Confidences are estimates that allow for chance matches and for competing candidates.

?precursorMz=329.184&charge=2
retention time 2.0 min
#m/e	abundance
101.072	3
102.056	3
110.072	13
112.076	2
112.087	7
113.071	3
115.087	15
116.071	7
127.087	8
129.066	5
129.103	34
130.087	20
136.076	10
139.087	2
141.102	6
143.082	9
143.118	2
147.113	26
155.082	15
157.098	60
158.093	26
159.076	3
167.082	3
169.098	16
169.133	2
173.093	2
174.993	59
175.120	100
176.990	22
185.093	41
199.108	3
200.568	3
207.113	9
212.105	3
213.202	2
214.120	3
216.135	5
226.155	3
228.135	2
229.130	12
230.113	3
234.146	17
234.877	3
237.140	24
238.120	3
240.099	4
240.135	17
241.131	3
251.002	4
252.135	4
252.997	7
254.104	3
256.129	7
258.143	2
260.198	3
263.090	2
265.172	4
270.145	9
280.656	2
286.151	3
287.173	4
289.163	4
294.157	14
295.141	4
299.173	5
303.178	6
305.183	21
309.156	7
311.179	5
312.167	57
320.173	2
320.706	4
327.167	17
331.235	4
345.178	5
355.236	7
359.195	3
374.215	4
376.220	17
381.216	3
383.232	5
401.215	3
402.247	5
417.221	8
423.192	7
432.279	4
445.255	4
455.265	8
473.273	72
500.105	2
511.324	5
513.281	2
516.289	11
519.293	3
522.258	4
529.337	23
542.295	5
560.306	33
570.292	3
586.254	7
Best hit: PSPAASK (firm, 99%)
PTMs: none; Calculated monoisotopic mass: 656.3493 Da; Backbone bonds with an ion: 6 of 6; Protein's organism: Homo sapiens; Measured neutral mass: 656.353 Da
Peak annotations: y1 +K = 147.113, y2 +S = 234.146, y3 +A = 305.183, y4 +A = 376.220, y5 +P = 473.273, y5^2 = 237.140, y6 +S = 560.306, y6^2 = 280.656, b2 +PS = 185.093, y1-H2O = 129.103, y1-NH3 = 130.087, y2-H2O = 216.135, y3-H2O = 287.173, y4-NH3 = 359.195, y5-H2O = 455.265, y5-H2O^2 = 228.135, y6-H2O = 542.295, b2-H2O = 167.082, a2 = 157.098, internal AAS-H2O = 212.105, internal AAS = 230.113, internal SPA-H2O = 238.120, internal PAA = 240.135, internal SPA = 256.129, internal SPAA = 327.167

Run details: Sample from Homo sapiens. Recorded for this sample: strain: U-2 OS; material: cells. Digestion enzyme: trypsin. Acquisition details: instrument Q Exactive HF, fragmentation HCD.